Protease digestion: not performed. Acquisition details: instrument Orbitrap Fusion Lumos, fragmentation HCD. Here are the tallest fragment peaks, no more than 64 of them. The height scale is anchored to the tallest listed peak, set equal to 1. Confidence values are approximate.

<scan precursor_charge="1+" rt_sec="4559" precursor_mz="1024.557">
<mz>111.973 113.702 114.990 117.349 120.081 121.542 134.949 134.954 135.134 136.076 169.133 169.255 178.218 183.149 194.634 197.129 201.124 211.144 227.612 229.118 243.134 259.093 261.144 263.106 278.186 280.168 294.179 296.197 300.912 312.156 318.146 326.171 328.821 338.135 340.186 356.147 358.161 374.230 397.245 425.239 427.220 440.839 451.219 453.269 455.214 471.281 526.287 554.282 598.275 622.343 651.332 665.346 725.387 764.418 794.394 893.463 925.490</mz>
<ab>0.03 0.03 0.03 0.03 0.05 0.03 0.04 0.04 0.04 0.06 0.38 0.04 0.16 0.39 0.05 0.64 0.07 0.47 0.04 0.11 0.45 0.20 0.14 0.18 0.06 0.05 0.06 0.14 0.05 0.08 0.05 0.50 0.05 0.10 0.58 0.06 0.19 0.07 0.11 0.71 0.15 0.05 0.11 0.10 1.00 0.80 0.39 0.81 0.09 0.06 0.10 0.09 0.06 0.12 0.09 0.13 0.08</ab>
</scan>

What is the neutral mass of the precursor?
1023.550 Da, which is the difference m/z − 1.00728 multiplied by 1.

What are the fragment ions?
261.144 (y2 +EL) | 374.230 (y3 +L) | 471.281 (y4 +P) | 925.490 (y8) | 197.129 (b2 +VP) | 296.197 (b3 +V) | 425.239 (b4 +E) | 554.282 (b5 +E) | 651.332 (b6 +P) | 764.418 (b7 +L) | 893.463 (b8 +E) | 243.134 (y2-H2O) | 453.269 (y4-H2O) | 169.133 (a2) | 397.245 (a4) | 526.287 (a5) | 326.171 (internal PVE) | 338.135 (internal EEP-H2O) | 340.186 (internal EPL) | 356.147 (internal EEP) | 358.161 (internal VEE) | 455.214 (internal PVEE)

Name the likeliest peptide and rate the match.
VPVEEPLEL, 99%

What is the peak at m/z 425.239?
The peak at m/z 425.239 belongs to b4, i.e. the first 4 residues (VPVE), charge 1+.

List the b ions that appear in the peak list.
b2, b3, b4, b5, b6, b7 and b8.